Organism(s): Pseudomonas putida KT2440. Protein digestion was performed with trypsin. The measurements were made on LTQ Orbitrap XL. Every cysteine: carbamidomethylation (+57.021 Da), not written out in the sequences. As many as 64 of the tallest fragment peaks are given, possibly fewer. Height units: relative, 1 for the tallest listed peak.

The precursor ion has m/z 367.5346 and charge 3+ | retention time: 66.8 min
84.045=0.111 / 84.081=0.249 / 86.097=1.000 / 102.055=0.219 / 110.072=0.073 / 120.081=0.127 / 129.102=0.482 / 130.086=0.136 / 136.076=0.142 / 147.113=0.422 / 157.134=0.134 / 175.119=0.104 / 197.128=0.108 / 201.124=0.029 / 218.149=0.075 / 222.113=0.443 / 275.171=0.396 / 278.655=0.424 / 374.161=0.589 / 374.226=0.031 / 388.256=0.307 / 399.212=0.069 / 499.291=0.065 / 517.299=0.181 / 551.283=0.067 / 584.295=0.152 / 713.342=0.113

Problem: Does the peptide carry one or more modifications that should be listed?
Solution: Negative.

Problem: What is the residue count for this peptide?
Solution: It contains 10 residues.

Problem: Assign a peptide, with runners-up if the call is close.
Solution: CRGPLELGAK
How sure: high
Close rivals: none found

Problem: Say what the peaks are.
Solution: 86.097 immonium L/I, 374.161 b3, 129.102 y1-H2O, 147.113 y1, 275.171 y3, 388.256 y4, 84.081 immonium K-NH3, 102.055 immonium E, 517.299 y5, 584.295 b5, 130.086 y1-NH3, 713.342 b6, 84.045 immonium E-H2O, 218.149 y2, 499.291 y5-H2O, 201.124 y2-NH3

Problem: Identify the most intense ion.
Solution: That's immonium L/I at m/z 86.097, in other words the immonium ion of leucine or isoleucine.

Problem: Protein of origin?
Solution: AsmA domain-containing protein (PP_0287, Q88R47), residues 688 to 697.

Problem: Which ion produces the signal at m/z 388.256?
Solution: The peak at m/z 388.256 is assigned to y4, which represents the last 4 residues (LGAK), charge 1+.

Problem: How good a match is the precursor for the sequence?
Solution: theoretical_mz=367.5342; error=+1.0 ppm.